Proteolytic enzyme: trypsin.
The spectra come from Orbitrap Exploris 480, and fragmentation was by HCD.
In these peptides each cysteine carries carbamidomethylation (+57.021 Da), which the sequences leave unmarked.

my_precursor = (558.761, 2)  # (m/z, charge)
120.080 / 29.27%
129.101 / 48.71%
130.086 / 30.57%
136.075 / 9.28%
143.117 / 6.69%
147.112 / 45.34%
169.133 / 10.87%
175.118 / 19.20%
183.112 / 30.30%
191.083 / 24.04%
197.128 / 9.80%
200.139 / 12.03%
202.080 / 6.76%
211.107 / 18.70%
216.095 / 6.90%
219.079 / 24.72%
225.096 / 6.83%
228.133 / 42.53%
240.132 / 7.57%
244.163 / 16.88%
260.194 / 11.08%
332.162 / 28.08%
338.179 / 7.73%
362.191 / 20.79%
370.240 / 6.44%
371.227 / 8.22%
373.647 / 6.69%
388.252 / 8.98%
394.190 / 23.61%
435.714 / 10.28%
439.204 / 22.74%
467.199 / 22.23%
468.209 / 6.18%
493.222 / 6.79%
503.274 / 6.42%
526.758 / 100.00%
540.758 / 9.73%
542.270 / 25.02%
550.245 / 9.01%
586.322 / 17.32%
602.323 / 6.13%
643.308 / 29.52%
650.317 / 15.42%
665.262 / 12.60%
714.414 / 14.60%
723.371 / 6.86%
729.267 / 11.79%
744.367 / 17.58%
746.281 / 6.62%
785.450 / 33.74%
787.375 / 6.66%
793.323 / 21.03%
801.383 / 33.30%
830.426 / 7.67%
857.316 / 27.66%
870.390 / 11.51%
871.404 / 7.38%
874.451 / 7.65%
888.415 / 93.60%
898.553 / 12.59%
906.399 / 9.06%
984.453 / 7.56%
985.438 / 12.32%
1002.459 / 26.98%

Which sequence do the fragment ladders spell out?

The precursor at m/z 558.761 with charge 2+ has a neutral mass of 1115.507 Da.

Series: y; read from: C-terminus; start: water plus a proton (19.018):
y1 147.112: +128.094 = K
y2 260.194: +113.082 = L/I
y3 388.252: +128.058 = Q
y4 503.274: +115.022 = D
y5 650.317: +147.043 = M(+15.99)
y6 787.375: +137.058 = H
Last y -> MH+ (whole peptide): 329.14 = a gap that this step does not resolve

The b-ion series, read from the N-terminus, with a start of 1.007 (one proton):
b? 467.199: +466.192 = a gap that this step does not resolve
b? 729.267: +262.068 = a gap consistent with D + M(+15.99), or M + M
b? 857.316: +128.049 = Q
Step from the last b ion to MH+ less water: 241.19 = a gap consistent with K + L/I

Together the steps give (329.14 Da)HM[+15.9949]DQLK, with each open stretch written as its mass. L is written for L/I.

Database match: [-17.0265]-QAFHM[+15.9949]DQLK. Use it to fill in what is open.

- [-17.0265]-QAF: calculated 329.138, observed 329.14
The whole peptide comes to 1115.507 Da, against 1115.507 measured.

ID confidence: 99%
Peak assignments: 120.080 (Imm-F), 129.101 (y1-H2O), 130.086 (y1-NH3), 147.112 (y1), 225.096 (b4-H2O++), 260.194 (y2), 362.191 (y6-CH4SO++), 370.240 (y3-H2O), 371.227 (y3-NH3), 388.252 (y3), 394.190 (y6++), 439.204 (a4), 467.199 (b4), 503.274 (y4), 526.758 (precursor-CH4SO++), 550.245 (precursor-NH3++), 650.317 (y5), 665.262 (b6-CH4SO), 723.371 (y6-CH4SO), 729.267 (b6), 787.375 (y6), 793.323 (b7-CH4SO), 857.316 (b7), 906.399 (b8-CH4SO)